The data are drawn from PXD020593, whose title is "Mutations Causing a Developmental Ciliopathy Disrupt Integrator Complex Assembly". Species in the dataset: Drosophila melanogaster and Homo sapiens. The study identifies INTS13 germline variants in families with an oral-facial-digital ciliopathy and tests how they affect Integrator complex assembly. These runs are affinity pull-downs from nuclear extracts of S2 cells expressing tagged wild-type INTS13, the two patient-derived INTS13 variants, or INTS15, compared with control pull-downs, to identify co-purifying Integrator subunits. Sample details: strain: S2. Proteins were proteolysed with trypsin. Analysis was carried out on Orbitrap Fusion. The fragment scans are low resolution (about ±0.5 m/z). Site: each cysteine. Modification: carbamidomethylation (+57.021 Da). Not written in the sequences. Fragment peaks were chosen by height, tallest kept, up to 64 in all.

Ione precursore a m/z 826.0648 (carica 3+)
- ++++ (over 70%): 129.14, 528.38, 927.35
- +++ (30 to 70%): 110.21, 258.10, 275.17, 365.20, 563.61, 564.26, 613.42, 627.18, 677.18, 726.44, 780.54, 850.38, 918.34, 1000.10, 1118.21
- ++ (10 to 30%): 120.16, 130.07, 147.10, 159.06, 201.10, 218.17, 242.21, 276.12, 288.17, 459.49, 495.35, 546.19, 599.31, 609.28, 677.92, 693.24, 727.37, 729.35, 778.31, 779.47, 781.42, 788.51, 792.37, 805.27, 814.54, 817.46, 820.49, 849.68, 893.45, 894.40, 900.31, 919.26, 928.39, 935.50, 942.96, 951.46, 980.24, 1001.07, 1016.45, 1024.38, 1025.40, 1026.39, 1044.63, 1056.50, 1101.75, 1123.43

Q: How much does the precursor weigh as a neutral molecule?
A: 2475.173 Da, calculated as (m/z − 1.00728) × 3.

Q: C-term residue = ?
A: K, lysine.

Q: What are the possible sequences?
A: HHNEAESLHAVQVMDWNIFAK, 99%

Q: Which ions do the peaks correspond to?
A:
110.21,H immonium
120.16,F immonium
129.14,y1-H2O
147.10,y1
159.06,W immonium
201.10,y2-NH3
218.17,y2
275.17,b2
365.20,y3
528.38,b9(2+)
563.61,b10(2+)
613.42,b11(2+)
677.18,b12(2+)
778.31,y6
792.37,b14(2+)
805.27,b7
850.38,b15(2+)
893.45,y7
900.31,b8-H2O
918.34,b8
919.26,b8 M+1
942.96,b16(2+)
980.24,y17(2+)
1000.10,b17(2+)
1024.38,y8
1025.40,y8 M+1
1044.63,y18(2+)
1056.50,b18(2+)
1101.75,y19(2+)
1123.43,y9

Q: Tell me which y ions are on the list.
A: y1, y2, y3, y6, y7, y8, y9, y17, y18 and y19.

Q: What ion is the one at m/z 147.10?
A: The peak at m/z 147.10 belongs to y1, i.e. the last residue (K), charge 1+.

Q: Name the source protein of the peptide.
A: Uncharacterized protein, isoform B (Ankrd11, Q8IQI3, Drosophila melanogaster), residues 608 to 628; the same sequence is also encoded elsewhere (other genes: 1).